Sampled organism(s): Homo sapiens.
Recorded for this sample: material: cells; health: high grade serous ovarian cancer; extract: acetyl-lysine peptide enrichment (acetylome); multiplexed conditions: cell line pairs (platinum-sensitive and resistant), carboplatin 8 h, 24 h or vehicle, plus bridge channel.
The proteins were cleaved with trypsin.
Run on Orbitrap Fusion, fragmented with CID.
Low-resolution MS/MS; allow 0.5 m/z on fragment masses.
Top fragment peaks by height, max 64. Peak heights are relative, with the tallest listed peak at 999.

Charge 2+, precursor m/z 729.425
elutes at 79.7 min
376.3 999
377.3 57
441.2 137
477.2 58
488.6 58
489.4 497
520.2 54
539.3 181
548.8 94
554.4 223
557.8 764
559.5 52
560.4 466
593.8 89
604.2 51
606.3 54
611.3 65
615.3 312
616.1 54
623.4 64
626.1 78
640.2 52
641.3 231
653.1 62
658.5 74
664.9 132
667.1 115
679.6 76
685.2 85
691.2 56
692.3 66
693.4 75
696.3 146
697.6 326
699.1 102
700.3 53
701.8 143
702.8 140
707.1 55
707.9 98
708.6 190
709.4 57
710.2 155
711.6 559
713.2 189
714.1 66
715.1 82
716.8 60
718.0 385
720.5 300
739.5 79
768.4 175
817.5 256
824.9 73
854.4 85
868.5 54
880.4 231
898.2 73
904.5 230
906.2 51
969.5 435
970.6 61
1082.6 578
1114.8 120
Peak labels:
mz,ion
376.3,y1 +K[TMT6plex]
489.4,y2 +L
560.4,y3 +A
817.5,y5 +SK[Acetyl]
904.5,y6 +S
1114.8,y8 +PL
557.8,y8²⁺
615.3,y9²⁺ +D
664.9,y10²⁺ +V
441.2,b4
554.4,b5 +L
641.3,b6 +S
969.5,b9 +SK[Acetyl]A
1082.6,b10 +L
548.8,y8-H2O²⁺
623.4,b6-H2O
710.2,b7-H2O
880.4,b8-H2O
720.5,p-H2O²⁺
377.3,y1 M+1
970.6,b9 M+1
Sequence: [Acetyl]-SVDPLSSK[Acetyl]ALK[TMT6plex]
Chance of being right: 99%
Lower-ranked matches: none in contention
PTMs: acetylation on the N-terminus, acetylation on K8 and a TMT 6/10/11-plex tag on K11
Formula: C62[13C]4H113N14[15N]O21
Cleavages seen: 9 of 10
Protein match: Transcription factor MafF (MAFF, Q9ULX9)
Measured neutral mass: 1456.835 Da
Stretches of unproven order: S7-K8